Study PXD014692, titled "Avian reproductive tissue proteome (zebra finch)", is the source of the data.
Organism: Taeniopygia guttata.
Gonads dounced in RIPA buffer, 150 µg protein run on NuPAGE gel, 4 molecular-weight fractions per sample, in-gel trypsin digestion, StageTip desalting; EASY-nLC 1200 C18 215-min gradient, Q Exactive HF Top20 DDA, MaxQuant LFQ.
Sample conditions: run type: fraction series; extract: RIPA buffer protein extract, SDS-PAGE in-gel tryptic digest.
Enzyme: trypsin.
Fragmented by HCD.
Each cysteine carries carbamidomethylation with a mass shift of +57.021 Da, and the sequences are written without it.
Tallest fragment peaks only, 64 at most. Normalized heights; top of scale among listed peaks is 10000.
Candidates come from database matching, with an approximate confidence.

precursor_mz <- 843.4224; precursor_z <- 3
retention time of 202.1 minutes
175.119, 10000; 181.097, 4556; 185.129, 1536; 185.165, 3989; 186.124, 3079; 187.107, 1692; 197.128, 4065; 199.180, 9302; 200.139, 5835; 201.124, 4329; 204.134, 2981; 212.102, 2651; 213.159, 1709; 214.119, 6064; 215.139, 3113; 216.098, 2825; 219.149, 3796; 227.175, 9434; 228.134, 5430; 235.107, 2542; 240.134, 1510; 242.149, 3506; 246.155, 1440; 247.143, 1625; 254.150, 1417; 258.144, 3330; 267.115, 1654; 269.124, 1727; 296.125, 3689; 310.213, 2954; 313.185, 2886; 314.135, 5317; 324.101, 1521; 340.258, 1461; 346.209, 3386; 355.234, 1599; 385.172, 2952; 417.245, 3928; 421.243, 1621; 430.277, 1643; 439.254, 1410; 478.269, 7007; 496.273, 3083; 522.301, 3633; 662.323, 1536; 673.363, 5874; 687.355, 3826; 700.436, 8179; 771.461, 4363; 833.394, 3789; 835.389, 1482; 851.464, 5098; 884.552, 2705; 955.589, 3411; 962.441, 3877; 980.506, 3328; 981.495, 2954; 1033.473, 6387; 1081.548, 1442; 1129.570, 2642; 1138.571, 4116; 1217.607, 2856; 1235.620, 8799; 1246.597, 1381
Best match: FVSISDLFAPTDPGTESQ(+0.98)IFISR [0.85]
PTMs: deamidation on Q18; Chemical formula: C115H174N26O38; Calculated monoisotopic mass: 2527.2482 Da; Precursor error: -1.1 ppm; Intensity explained: 19%; Bonds covered: 8 of 22; Neutral mass: 2527.245 Da; Residues whose order the peaks leave open: F1-V2, S3-A9, P10-D12, T15-E16, S17-I19, F20-S22
Fragment ions: y(1) (175.119) | y(4) (522.301) | y(7) (851.464) | y(9) (1081.548) | y(10) (1138.571) | y(11) (1235.620) | b(2) (247.143) | b(9) (980.506) | y(11)-H2O (1217.607) | a(2) (219.149)